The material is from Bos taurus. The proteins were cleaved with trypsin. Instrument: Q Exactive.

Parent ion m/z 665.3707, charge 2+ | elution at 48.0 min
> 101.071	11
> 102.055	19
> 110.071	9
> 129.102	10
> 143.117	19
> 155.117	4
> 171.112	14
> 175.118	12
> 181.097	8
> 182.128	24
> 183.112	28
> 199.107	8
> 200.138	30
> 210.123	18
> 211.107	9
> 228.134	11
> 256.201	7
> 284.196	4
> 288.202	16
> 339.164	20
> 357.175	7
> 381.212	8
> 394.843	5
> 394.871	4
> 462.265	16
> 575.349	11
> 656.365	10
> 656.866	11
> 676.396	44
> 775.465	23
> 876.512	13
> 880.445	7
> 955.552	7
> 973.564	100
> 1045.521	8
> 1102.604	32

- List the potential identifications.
  QVEPTVTISLSR (0.99)

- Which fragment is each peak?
  * 101.071 = a1+
* 102.055 = imm E
* 171.112 = int PT-CO
* 175.118 = y1+
* 181.097 = int PT-H2O
* 199.107 = int PT
* 200.138 = a2+
* 210.123 = b2-H2O+
* 211.107 = b2-NH3+
* 228.134 = b2+
* 339.164 = b3-H2O+
* 357.175 = b3+
* 462.265 = y4+
* 575.349 = y5+
* 656.365 = parent-H2O++
* 656.866 = parent-H2O++ isotope
* 676.396 = y6+
* 775.465 = y7+
* 876.512 = y8+
* 955.552 = y9-H2O+
* 973.564 = y9+
* 1102.604 = y10+

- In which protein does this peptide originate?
  Major histocompatibility complex, class II, DQ beta (BOLA-DQB, F6QZ69), residues 126 to 137.

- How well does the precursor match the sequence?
  The calculated m/z comes out at 665.3723, for an error of -2.4 ppm.

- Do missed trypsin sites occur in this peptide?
  Missed cleavages: none.

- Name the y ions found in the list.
  y1, y4, y5, y6, y7, y8, y9 and y10.